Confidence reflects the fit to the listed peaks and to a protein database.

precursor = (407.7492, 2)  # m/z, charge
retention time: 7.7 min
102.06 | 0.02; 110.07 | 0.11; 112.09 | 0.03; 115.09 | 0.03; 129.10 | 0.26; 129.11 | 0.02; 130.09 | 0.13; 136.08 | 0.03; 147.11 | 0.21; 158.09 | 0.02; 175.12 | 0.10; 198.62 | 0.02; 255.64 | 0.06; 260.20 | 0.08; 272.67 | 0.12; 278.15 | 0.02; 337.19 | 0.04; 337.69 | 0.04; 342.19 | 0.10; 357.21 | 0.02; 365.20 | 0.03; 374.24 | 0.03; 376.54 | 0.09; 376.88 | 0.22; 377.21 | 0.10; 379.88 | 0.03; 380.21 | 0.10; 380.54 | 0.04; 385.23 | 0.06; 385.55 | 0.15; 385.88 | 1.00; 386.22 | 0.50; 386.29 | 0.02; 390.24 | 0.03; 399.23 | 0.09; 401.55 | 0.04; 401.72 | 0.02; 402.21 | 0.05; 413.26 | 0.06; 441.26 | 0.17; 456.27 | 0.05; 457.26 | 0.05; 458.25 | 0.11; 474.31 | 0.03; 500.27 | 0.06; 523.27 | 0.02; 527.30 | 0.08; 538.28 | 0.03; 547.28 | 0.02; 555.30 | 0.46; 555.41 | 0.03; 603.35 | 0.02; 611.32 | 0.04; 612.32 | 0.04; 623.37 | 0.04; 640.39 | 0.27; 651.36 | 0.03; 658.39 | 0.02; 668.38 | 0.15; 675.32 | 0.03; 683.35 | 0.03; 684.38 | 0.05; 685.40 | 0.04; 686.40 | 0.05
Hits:
  RGQVNLK (99%)
Modified residues: none | Elemental formula: C34H63N13O10 | Error: +2.2 ppm | Bonds covered: 5 of 6 | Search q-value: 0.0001 | Taxon: Akkermansia muciniphila | Residues whose order the peaks leave open: G2-Q3
Fragment ions: b5 (555.30), a6 (640.39), y1-H2O (129.10), y1 (147.11), b4 (441.26), b6 (668.38), y1-NH3 (130.09), b3 (342.19), parent-NH3²⁺ (399.23), a5 (527.30), y2 (260.20), a4 (413.26), imm. R-NH3 (112.09), y3 (374.24), b5-NH3 (538.28), b6-NH3 (651.36), y3-NH3 (357.21), y6 (658.39), b5²⁺ (278.15), a1 (129.11)

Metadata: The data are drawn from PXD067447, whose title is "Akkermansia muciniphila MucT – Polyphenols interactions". Sample origin: Akkermansia muciniphila ATCC BAA-835. Sample conditions: strain: MucT (ATCC BAA-835); material: cells; medium: basal medium; treatment: vehicle control; time: 21 h. enzyme=trypsin. These are HCD spectra acquired on Orbitrap Exploris 480.